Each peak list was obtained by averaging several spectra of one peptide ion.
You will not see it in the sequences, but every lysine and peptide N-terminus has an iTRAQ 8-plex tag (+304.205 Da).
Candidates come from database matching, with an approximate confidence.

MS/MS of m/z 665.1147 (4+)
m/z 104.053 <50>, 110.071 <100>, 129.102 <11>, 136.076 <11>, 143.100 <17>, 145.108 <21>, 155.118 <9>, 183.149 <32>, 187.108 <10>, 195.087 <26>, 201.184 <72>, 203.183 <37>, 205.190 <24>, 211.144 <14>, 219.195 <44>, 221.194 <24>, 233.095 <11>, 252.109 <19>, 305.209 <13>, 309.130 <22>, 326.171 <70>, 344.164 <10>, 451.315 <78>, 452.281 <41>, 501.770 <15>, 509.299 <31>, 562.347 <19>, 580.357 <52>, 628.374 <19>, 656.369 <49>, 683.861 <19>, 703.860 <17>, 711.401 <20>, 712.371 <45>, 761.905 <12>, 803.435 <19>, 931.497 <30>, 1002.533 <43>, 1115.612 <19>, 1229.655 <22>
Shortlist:
1. FGFFQAINHGVPLDVMEK - firm
Modified residues: only the fixed ones | Calculated monoisotopic mass: 2656.4297 Da | Intensity explained: 74% | Backbone bonds with an ion: 14 of 17 | Source protein: Probable 2-oxoacid dependent dioxygenase (GSL-OH, Q9SKK4) | Residues the ladder does not order: P12-V15
Peak identities: M immonium at 104.053, H immonium at 110.071, internal PL-CO at 183.149, internal HG at 195.087, internal PL at 211.144, internal NH at 252.109, intact tag at 305.209, internal NHG at 309.130, internal PLD at 326.171, y1 at 451.315, b1 at 452.281, b2 at 509.299, y2-H2O at 562.347, y2 at 580.357, a3 at 628.374, b3 at 656.369, b9(2+) at 683.861, b10-NH3(2+) at 703.860, y3 at 711.401, b10(2+) at 712.371, b11(2+) at 761.905, b4 at 803.435, b5 at 931.497, b6 at 1002.533, b7 at 1115.612, b8 at 1229.655

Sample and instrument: The sample analysed here came from Arabidopsis thaliana. Fragmentation | HCD.